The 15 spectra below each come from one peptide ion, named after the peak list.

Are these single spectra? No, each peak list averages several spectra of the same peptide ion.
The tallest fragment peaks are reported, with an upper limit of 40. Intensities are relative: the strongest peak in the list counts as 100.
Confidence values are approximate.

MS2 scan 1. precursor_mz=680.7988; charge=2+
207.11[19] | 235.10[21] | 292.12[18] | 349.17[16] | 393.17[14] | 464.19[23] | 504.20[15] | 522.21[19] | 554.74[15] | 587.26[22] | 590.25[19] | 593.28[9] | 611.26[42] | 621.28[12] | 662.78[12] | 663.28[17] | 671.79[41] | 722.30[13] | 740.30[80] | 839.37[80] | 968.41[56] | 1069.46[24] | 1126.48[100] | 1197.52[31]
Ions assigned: 207.11 a2, 235.10 b2, 292.12 b3, 349.17 y3, 393.17 b4, 464.19 y4, 504.20 b5-H2O, 522.21 b5, 554.74 y10-H2O²⁺, 590.25 y11-H2O²⁺, 593.28 a6, 611.26 y5, 621.28 b6, 671.79 p-H2O²⁺, 722.30 y6-H2O, 740.30 y6, 839.37 y7, 968.41 y8, 1069.46 y9, 1126.48 y10, 1197.52 y11
Sequence: YAGTEVEFN[+0.9840]DSK
Estimated probability: 99%
Competing matches: none in contention

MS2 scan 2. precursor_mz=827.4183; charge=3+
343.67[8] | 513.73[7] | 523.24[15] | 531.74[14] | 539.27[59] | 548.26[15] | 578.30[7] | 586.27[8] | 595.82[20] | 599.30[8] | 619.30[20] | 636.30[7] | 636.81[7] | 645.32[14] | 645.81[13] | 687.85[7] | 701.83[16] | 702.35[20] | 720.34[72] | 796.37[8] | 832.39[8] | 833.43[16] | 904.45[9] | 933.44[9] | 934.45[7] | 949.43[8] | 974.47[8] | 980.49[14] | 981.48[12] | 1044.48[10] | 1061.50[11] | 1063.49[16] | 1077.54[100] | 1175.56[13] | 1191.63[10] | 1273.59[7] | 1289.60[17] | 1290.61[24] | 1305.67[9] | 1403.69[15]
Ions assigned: 539.27 y11²⁺, 548.26 y6, 595.82 y12²⁺, 599.30 b6-H2O, 619.30 y7, 645.32 internal-PFITAD, 720.34 y8, 832.39 b8, 833.43 y9, 933.44 b9, 934.45 b9 iso1, 974.47 y19-NH3²⁺, 980.49 y10, 981.48 y10 iso1, 1044.48 b10-H2O, 1061.50 y21-NH3²⁺, 1077.54 y11, 1175.56 b11, 1290.61 b12, 1305.67 y13, 1403.69 b13
Sequence: VELSSTSQTEIN[+0.9840]LPFITADASGAK
Estimated probability: 90%
Competing matches: none in contention

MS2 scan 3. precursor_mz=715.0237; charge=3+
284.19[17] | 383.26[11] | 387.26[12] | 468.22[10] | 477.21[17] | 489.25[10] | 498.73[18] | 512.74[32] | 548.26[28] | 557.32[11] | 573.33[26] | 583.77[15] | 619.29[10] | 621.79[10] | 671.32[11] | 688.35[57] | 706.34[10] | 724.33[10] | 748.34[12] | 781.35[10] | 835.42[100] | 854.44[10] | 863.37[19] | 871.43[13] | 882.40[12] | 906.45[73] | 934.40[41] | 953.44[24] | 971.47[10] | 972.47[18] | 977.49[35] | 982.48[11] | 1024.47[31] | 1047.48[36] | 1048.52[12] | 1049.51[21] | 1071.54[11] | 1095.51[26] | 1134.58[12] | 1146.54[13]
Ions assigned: 387.26 y3, 468.22 b9-H2O²⁺, 477.21 b9²⁺, 489.25 y9²⁺, 512.74 b10²⁺, 548.26 b11²⁺, 573.33 y5, 583.77 b12²⁺, 619.29 b13²⁺, 671.32 y6-NH3, 688.35 y6, 724.33 b6, 781.35 b7, 835.42 y7, 882.40 b8, 906.45 y8, 953.44 b9, 977.49 y9, 1024.47 b10, 1048.52 y10, 1095.51 b11
Sequence: VATEHWGTAAAAAAFDADLVR
Estimated probability: 99%
Competing matches: none in contention

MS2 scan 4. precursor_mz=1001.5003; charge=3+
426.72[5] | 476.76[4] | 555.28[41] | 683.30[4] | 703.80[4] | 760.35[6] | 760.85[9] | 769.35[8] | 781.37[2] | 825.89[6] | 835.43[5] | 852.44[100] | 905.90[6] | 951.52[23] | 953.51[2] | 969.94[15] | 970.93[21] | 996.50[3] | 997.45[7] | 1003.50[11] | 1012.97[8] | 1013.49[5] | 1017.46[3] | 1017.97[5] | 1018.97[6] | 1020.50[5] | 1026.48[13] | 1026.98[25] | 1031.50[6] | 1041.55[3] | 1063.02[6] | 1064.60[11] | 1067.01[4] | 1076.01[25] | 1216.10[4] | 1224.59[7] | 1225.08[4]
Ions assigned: 426.72 y8²⁺, 555.28 y5, 683.30 b13²⁺, 760.35 b15-H2O²⁺, 760.85 b15-NH3²⁺, 769.35 b15²⁺, 825.89 b16²⁺, 835.43 y8-NH3, 852.44 y8, 905.90 b17²⁺, 951.52 y9, 969.94 b19²⁺, 1003.50 y20-H2O²⁺, 1017.46 b20-H2O²⁺, 1017.97 b20-NH3²⁺, 1026.48 b20²⁺, 1026.98 b20²⁺ iso1, 1064.60 y10, 1067.01 b21-H2O²⁺, 1076.01 b21²⁺, 1216.10 b24-NH3²⁺, 1224.59 b24²⁺, 1225.08 b24²⁺ iso1
Sequence: YTHGFSASQMAALTALC[+57.0215]GALVPSLPPADR
Estimated probability: 90%
Competing matches: none in contention

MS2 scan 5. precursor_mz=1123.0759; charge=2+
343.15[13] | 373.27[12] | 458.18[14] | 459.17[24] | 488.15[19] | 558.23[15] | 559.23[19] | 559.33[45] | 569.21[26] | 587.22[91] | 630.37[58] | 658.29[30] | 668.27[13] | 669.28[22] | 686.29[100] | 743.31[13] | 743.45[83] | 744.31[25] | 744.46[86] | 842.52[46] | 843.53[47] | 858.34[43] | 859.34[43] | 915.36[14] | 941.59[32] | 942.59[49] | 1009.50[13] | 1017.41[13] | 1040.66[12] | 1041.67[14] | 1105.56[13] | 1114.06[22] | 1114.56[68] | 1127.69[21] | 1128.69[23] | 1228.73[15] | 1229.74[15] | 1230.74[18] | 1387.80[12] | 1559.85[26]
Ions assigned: 373.27 y3, 459.17 b4, 559.33 y5, 630.37 y6, 743.45 y7, 744.31 b7, 842.52 y8, 843.53 y8 iso1, 941.59 y9, 1040.66 y10, 1041.67 y10 iso1, 1114.06 p-H2O²⁺, 1114.56 p-NH3²⁺, 1127.69 y11, 1128.69 y11 iso1, 1228.73 y12, 1229.74 y12 iso1, 1230.74 y12 iso2
Sequence: VQ[+0.9840]DDEVGDGTTSVVVLAGELLK
Estimated probability: 99%
Competing matches: none in contention

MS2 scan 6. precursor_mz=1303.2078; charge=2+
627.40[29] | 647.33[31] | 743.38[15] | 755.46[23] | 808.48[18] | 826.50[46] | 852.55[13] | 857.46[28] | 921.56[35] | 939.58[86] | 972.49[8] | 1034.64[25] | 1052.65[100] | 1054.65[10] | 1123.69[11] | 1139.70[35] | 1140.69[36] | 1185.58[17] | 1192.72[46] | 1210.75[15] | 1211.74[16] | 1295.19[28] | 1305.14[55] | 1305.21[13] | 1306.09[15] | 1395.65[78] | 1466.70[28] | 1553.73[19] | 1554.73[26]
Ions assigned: 627.40 b6, 647.33 y6, 743.38 y7-NH3, 755.46 b7, 808.48 b8-H2O, 826.50 b8, 857.46 y8, 921.56 b9-H2O, 939.58 b9, 972.49 y9, 1034.64 b10-H2O, 1052.65 b10, 1139.70 b11, 1140.69 b11 iso1, 1192.72 b12-H2O, 1395.65 y13, 1466.70 y14, 1553.73 y15, 1554.73 y15 iso1
Sequence: TVLLSIQALLSAPNPDDPLSDNIAK
Estimated probability: 90%
Competing matches: none in contention

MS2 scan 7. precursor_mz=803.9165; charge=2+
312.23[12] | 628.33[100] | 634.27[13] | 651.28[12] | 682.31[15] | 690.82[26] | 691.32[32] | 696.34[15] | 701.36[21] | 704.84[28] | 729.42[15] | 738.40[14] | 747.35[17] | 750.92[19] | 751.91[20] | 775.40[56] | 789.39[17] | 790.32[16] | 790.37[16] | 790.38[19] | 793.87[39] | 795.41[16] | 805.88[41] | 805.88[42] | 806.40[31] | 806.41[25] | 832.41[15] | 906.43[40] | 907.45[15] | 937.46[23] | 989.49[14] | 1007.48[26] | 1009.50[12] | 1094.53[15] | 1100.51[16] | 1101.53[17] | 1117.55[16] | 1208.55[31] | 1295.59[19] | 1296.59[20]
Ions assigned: 312.23 b3, 628.33 y6, 704.84 y14²⁺, 775.40 y7, 832.41 b9, 906.43 y8, 907.45 y8 iso1, 1007.48 y9, 1208.55 y12, 1295.59 y13, 1296.59 y13 iso1
Sequence: VVLSGGSTMFPGIADR
Estimated probability: 99%
Competing matches: none in contention

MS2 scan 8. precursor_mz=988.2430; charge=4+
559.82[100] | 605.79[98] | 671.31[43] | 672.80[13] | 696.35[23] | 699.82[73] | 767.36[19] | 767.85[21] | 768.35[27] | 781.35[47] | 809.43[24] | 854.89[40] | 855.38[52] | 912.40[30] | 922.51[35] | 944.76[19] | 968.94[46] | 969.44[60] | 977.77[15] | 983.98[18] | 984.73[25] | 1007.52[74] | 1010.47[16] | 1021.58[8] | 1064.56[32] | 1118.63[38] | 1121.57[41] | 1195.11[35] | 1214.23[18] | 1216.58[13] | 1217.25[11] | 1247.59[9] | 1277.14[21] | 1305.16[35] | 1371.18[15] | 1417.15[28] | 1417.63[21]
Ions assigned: 559.82 y10²⁺, 605.79 b11²⁺, 671.31 b12²⁺, 696.35 y6, 699.82 b13²⁺, 781.35 b14²⁺, 809.43 y7, 854.89 b15²⁺, 855.38 b15²⁺ iso1, 912.40 b16²⁺, 922.51 y8, 944.76 b25³⁺, 968.94 b17²⁺, 969.44 b17²⁺ iso1, 983.98 p-NH3⁴⁺, 1007.52 y18²⁺, 1021.58 y9, 1118.63 y10, 1121.57 y20²⁺, 1195.11 y21²⁺, 1305.16 y23²⁺
Sequence: VLVC[+57.0215]DLHSSQAMGYFDIPVDHVYGQPVILDYLASK
Estimated probability: 90%
Competing matches: none in contention

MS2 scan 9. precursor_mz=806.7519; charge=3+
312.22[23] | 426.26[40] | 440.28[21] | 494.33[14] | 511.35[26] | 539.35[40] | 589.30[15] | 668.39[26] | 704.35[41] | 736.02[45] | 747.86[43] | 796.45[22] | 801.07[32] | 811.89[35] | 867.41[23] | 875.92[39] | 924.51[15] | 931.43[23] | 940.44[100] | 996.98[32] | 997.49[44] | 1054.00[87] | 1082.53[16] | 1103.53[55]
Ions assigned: 312.22 b3, 426.26 b4, 440.28 internal-LVNI, 511.35 a5, 539.35 b5, 589.30 y5, 668.39 b6, 704.35 y13²⁺, 736.02 y20³⁺, 747.86 y14²⁺, 796.45 b7, 801.07 p-NH3³⁺, 811.89 y15²⁺, 867.41 y16-NH3²⁺, 875.92 y16²⁺, 924.51 b8, 931.43 y17-H2O²⁺, 940.44 y17²⁺, 996.98 y18²⁺, 997.49 y18²⁺ iso1, 1054.00 y19²⁺, 1082.53 y10, 1103.53 y20²⁺
Sequence: VLVNIEQQSPDIAQ[+0.9840]GVHGHFTK
Estimated probability: 90%
Competing matches: none in contention

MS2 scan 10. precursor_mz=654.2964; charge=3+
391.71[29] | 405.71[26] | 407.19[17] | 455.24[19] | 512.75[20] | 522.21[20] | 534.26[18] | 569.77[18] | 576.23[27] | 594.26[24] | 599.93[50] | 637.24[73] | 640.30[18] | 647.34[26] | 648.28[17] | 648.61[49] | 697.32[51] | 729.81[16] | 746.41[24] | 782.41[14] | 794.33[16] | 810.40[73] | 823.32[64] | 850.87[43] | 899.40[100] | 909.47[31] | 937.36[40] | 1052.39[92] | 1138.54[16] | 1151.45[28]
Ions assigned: 405.71 b7²⁺, 407.19 y3, 455.24 b8²⁺, 512.75 b9²⁺, 522.21 y4, 534.26 internal-PIEHG, 569.77 b10²⁺, 576.23 y9²⁺, 599.93 y15³⁺, 637.24 y5, 640.30 b5, 647.34 internal-PIEHGI, 648.28 p-H2O³⁺, 648.61 p-NH3³⁺, 697.32 b6, 729.81 y12²⁺, 782.41 a7, 794.33 y13²⁺, 810.40 b7, 823.32 y6, 850.87 y14²⁺, 899.40 y15²⁺, 909.47 b8, 937.36 y7, 1052.39 y8, 1138.54 b10, 1151.45 y9
Sequence: YPIEHGIVN[+0.9840]NWDDMEK
Estimated probability: 95%
Competing matches: none in contention

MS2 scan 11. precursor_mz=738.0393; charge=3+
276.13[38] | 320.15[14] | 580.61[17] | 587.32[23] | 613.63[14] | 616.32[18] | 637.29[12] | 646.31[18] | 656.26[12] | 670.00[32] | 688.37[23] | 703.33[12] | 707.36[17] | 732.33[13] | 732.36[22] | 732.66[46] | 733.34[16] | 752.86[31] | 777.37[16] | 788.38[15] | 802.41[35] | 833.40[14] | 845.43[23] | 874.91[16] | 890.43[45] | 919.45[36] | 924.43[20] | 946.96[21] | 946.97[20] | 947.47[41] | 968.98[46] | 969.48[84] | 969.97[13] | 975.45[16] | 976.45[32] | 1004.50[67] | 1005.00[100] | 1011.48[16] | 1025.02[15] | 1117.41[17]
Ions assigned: 276.13 y2, 320.15 b3, 637.29 internal-PSSHEV, 646.31 y12-H2O²⁺, 732.36 p-NH3³⁺, 833.40 y15²⁺, 890.43 y16²⁺, 919.45 b17²⁺, 946.97 y17²⁺, 947.47 y17²⁺ iso1, 968.98 b18²⁺, 969.48 b18²⁺ iso1, 969.97 b18²⁺ iso2, 1004.50 b19²⁺, 1005.00 b19²⁺ iso1, 1011.48 y9, 1025.02 y19²⁺
Sequence: YGVINLDKPSNPSSHEVVAW
Estimated probability: 90%
Competing matches: none in contention

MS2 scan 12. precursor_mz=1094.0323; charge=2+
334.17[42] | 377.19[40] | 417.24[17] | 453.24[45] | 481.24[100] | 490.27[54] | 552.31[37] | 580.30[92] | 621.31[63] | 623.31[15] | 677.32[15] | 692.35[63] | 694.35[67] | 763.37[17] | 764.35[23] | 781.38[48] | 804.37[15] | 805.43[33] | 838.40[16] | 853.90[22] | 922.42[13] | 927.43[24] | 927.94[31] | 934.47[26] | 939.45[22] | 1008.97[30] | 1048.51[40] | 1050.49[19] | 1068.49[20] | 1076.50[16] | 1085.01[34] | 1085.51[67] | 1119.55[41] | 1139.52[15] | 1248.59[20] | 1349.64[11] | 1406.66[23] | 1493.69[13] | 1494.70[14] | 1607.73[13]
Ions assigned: 334.17 b3, 377.19 y3, 453.24 a4, 481.24 b4, 490.27 y4, 552.31 a5, 580.30 b5, 621.31 y5, 677.32 b6-NH3, 692.35 y6, 694.35 b6, 763.37 b7-H2O, 764.35 b7-NH3, 781.38 b7, 804.37 y15²⁺, 805.43 y7, 838.40 b8, 853.90 y16²⁺, 922.42 b9-NH3, 927.43 y17²⁺, 927.94 y17²⁺ iso1, 934.47 y8, 939.45 b9, 1008.97 y18²⁺, 1048.51 y9, 1050.49 b10-H2O, 1068.49 b10, 1085.01 p-H2O²⁺, 1085.51 p-NH3²⁺, 1119.55 y10, 1139.52 b11, 1248.59 y11, 1349.64 y12, 1406.66 y13, 1493.69 y14, 1494.70 y14 iso1, 1607.73 y15
Sequence: VAYFVNSGTEANELAMLMAR
Estimated probability: 99%
Competing matches: none in contention

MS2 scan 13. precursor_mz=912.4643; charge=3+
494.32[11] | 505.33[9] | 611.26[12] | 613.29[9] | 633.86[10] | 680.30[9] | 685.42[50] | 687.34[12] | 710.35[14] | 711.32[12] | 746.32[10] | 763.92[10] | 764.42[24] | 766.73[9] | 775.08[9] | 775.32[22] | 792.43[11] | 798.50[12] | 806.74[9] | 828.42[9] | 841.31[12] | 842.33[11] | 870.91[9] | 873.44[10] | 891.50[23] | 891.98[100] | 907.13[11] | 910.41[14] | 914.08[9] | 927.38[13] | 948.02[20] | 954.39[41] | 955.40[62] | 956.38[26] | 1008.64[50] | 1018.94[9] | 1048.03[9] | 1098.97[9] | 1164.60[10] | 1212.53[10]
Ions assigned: 494.32 internal-PILGL, 611.26 internal-PASPEE, 685.42 y6, 763.92 y13²⁺, 798.50 y7, 841.31 b7, 891.50 y16²⁺, 948.02 y17²⁺, 954.39 b8, 1008.64 y9
Sequence: YMDTC[+57.0215]GIIPASPEEYPILGLNLLR
Estimated probability: 90%
Competing matches: none in contention

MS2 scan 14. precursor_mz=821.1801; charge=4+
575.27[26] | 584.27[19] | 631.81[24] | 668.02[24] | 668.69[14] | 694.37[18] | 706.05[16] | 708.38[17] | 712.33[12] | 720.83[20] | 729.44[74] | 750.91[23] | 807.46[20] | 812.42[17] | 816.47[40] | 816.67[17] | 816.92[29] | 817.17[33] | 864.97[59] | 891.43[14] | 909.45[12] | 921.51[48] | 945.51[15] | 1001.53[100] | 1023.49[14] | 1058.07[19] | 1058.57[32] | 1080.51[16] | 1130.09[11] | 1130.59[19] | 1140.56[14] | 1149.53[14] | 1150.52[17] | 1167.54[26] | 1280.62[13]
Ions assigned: 575.27 b11-H2O²⁺, 584.27 b11²⁺, 631.81 b12-H2O²⁺, 668.02 y17³⁺, 694.37 y12²⁺, 708.38 b6, 720.83 b13²⁺, 729.44 y7, 750.91 y13²⁺, 807.46 y14²⁺, 816.47 y8, 816.67 p-H2O⁴⁺, 816.92 p-NH3⁴⁺, 817.17 p-NH3⁴⁺ iso1, 864.97 y15²⁺, 891.43 b16²⁺, 909.45 b8, 921.51 y16²⁺, 1001.53 y17²⁺, 1023.49 b9, 1058.07 y18²⁺, 1058.57 y18²⁺ iso1, 1080.51 b10, 1130.09 y20²⁺, 1130.59 y20²⁺ iso1, 1140.56 b20²⁺, 1149.53 b11-H2O, 1150.52 b11-NH3, 1167.54 b11, 1280.62 b12
Sequence: VFHPNINSNGSIC[+57.0215]LDILKEQWSPALTISK
Estimated probability: 99%
Competing matches: none in contention

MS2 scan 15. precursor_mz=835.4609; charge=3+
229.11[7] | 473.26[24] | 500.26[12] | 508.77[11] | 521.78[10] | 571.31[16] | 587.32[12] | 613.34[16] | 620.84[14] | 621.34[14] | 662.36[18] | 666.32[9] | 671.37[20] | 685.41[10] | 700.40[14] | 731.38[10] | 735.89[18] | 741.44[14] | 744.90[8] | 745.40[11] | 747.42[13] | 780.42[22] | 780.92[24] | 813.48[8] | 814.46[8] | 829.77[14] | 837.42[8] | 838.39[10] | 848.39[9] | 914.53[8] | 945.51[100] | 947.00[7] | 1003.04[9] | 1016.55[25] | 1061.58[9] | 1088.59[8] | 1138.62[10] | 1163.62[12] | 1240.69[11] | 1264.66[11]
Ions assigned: 229.11 b2, 473.26 y9²⁺, 500.26 b5, 508.77 y10²⁺, 521.78 b10²⁺, 571.31 b11²⁺, 613.34 b6, 620.84 b12²⁺, 621.34 b12²⁺ iso1, 662.36 b13-H2O²⁺, 671.37 b13²⁺, 735.89 b14-H2O²⁺, 741.44 b7, 744.90 b14²⁺, 745.40 b14²⁺ iso1, 747.42 y7, 780.42 b15²⁺, 780.92 b15²⁺ iso1, 829.77 p-NH3³⁺, 945.51 y9, 1003.04 y19²⁺, 1016.55 y10, 1138.62 y22²⁺, 1163.62 y11, 1240.69 b12, 1264.66 y12
Sequence: VETGLLKPGM[+15.9949]VVTFAPTGLTTEVK
Estimated probability: 90%
Competing matches: none in contention

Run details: Species: Zea mays. Fragment ions were generated by CID.